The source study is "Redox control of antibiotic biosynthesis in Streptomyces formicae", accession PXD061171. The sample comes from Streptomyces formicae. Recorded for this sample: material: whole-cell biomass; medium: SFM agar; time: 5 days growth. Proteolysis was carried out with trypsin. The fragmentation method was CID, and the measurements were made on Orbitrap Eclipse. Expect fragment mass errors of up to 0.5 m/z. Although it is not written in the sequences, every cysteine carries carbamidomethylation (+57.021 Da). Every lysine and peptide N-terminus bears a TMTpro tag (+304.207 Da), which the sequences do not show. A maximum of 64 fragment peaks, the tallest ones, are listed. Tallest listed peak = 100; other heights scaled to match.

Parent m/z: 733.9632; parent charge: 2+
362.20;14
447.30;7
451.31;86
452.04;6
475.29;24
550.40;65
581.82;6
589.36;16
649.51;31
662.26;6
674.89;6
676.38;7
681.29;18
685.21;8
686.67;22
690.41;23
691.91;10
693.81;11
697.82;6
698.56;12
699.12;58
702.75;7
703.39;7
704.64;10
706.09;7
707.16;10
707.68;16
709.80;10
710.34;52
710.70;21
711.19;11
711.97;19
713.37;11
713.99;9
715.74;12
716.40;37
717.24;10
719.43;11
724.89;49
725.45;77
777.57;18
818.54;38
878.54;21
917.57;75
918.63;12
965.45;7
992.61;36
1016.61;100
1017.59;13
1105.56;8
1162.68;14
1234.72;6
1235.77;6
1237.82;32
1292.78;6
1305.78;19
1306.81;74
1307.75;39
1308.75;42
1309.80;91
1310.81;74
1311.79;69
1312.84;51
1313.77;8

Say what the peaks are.
362.20 b1; 447.30 a2; 451.31 y1; 475.29 b2; 550.40 y2; 589.36 b3; 649.51 y3; 690.41 b4; 725.45 prec-H2O^2; 777.57 y4; 818.54 b5; 878.54 y5; 917.57 b6; 918.63 b6 isotope; 992.61 y6; 1016.61 b7; 1017.59 b7 isotope; 1105.56 y7

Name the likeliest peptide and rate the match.
GINTQVVK
Reliability: confident
Other candidates: none close

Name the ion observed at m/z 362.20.
It is b1 at m/z 362.20: the first residue (G), charge 1+.

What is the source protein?
Large ribosomal subunit protein uL30 (rpmD, A0A291QDP3), residues 30 to 37.

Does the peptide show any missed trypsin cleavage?
No site was missed.